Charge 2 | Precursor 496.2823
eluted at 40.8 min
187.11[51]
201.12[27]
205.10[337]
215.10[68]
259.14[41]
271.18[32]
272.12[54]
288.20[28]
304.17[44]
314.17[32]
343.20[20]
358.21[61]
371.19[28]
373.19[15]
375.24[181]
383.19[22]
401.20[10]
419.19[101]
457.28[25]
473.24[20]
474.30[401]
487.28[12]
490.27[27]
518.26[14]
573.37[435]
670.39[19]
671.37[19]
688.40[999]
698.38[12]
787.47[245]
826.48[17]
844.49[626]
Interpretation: FGVDVVSIR
Reliability: very high, 99%
Chemical formula: C45H74N12O13; Share of listed intensity explained: 97%; Cleavages seen: 7 of 8; Protein match: Large ribosomal subunit protein uL23 (rplW, Q8KAH4); Protein positions: 45-53
Fragment assignments: 187.11 = int(VS) | 201.12 = int(SI) | 205.10 = b2 | 215.10 = int(VD) | 271.18 = y2-NH3 | 272.12 = int(GVD) | 288.20 = y2 | 304.17 = b3 | 314.17 = int(VDV) | 358.21 = y3-NH3 | 371.19 = int(GVDV) | 375.24 = y3 | 401.20 = int(DVVS) | 419.19 = b4 | 457.28 = y4-NH3 | 474.30 = y4 | 487.28 = precursor-H2O++ | 490.27 = a5 | 518.26 = b5 | 573.37 = y5 | 670.39 = y6-H2O | 671.37 = y6-NH3 | 688.40 = y6 | 787.47 = y7 | 826.48 = y8-H2O | 844.49 = y8

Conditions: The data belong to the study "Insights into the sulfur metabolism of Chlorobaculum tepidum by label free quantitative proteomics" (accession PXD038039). Source species: Chlorobaculum tepidum TLS. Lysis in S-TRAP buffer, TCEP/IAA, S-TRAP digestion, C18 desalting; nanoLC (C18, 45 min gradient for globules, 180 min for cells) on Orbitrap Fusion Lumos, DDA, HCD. Sample details: material: extracellular sulfur globules; time: 40 hours post incubation. Enzymatic digestion was performed using trypsin. Fragmentation by HCD.